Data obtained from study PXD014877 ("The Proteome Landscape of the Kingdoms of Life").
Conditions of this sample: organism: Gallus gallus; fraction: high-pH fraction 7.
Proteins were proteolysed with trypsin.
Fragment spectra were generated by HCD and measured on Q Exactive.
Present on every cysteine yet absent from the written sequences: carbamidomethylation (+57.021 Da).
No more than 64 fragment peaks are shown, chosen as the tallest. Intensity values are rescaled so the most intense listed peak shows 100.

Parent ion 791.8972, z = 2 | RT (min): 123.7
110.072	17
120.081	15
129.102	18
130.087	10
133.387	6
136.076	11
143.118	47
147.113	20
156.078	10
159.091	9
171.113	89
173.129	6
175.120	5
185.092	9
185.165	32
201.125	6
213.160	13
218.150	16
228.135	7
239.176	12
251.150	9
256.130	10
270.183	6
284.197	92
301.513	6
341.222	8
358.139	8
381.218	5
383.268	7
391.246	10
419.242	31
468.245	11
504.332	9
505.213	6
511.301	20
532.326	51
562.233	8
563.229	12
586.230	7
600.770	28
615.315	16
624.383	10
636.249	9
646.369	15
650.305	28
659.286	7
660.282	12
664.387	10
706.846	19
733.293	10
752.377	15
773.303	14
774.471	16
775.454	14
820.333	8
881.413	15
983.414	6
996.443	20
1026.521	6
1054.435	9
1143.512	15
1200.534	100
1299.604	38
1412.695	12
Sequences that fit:
* AVLVGFDEHFSYAK (0.99)
Chemical formula: C75H107N17O21; Precursor mass error: -1.8 ppm; Source protein: Glycerol-3-phosphate phosphatase (PGP, Q5F4B1); Residues the ladder does not order: A1-V2
Annotation:
110.072	17 "immonium H"
120.081	15 "immonium F"
129.102	18 "y1-H2O"
130.087	10 "y1-NH3"
133.387	6 "?"
136.076	11 "immonium Y"
143.118	47 "a2"
147.113	20 "y1"
156.078	10 "?"
159.091	9 "?"
171.113	89 "b2"
173.129	6 "?"
175.120	5 "?"
185.092	9 "?"
185.165	32 "int(VL-CO)"
201.125	6 "y2-NH3"
213.160	13 "int(VL)"
218.150	16 "y2"
228.135	7 "?"
239.176	12 "?"
251.150	9 "?"
256.130	10 "?"
270.183	6 "int(LVG)"
284.197	92 "b3"
301.513	6 "?"
341.222	8 "?"
358.139	8 "?"
381.218	5 "y3"
383.268	7 "b4"
391.246	10 "?"
419.242	31 "?"
468.245	11 "y4"
504.332	9 "?"
505.213	6 "?"
511.301	20 "?"
532.326	51 "?"
562.233	8 "?"
563.229	12 "?"
586.230	7 "?"
600.770	28 "y10(2+)"
615.315	16 "y5"
624.383	10 "?"
636.249	9 "?"
646.369	15 "?"
650.305	28 "y11(2+)"
659.286	7 "?"
660.282	12 "?"
664.387	10 "?"
706.846	19 "y12(2+)"
733.293	10 "?"
752.377	15 "y6"
773.303	14 "?"
774.471	16 "?"
775.454	14 "?"
820.333	8 "?"
881.413	15 "y7"
983.414	6 "?"
996.443	20 "y8"
1026.521	6 "?"
1054.435	9 "?"
1143.512	15 "y9"
1200.534	100 "y10"
1299.604	38 "y11"
1412.695	12 "y12"